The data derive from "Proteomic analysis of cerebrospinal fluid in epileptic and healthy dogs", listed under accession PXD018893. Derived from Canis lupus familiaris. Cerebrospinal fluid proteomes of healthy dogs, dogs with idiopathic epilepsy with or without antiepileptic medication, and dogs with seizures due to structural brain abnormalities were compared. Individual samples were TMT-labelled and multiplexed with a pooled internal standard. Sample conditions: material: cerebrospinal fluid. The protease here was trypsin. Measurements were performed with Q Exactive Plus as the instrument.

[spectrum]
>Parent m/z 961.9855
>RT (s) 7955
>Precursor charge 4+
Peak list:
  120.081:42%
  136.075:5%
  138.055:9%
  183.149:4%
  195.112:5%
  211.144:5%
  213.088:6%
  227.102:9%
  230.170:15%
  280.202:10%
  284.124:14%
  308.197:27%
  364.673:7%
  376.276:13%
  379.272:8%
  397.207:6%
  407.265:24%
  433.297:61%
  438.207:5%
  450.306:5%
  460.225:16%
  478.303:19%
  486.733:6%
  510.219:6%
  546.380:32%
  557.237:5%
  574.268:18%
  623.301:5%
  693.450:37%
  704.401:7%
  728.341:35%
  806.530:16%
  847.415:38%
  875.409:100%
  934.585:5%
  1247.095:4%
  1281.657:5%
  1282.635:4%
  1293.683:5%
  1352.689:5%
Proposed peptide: (tmt)-DDNPGFPPLVAPEPDALC(cam)AAFQDN(deam)EQLFLGK(tmt)
Chance of being right: 75%
Peak labels: 376.276 -> y1 | 433.297 -> y2 | 546.380 -> y3 | 693.450 -> y4 | 806.530 -> y5 | 934.585 -> y6 | 1293.683 -> y9 | 1247.095 -> y20++ | 1282.635 -> y21++ | 460.225 -> b2 | 574.268 -> b3 | 728.341 -> b5 | 875.409 -> b6 | 1281.657 -> b10 | 1352.689 -> b11 | 557.237 -> b3-NH3 | 847.415 -> a6 | 183.149 -> internal PL-CO | 195.112 -> internal PP | 211.144 -> internal PL | 213.088 -> internal PD | 227.102 -> internal PE | 284.124 -> internal PDA | 308.197 -> internal PPL | 397.207 -> internal VAPE | 407.265 -> internal PPLV | 478.303 -> internal PPLVA | 510.219 -> internal PEPDA | 623.301 -> internal PEPDAL | 120.081 -> Imm-F | 230.170 -> tag ion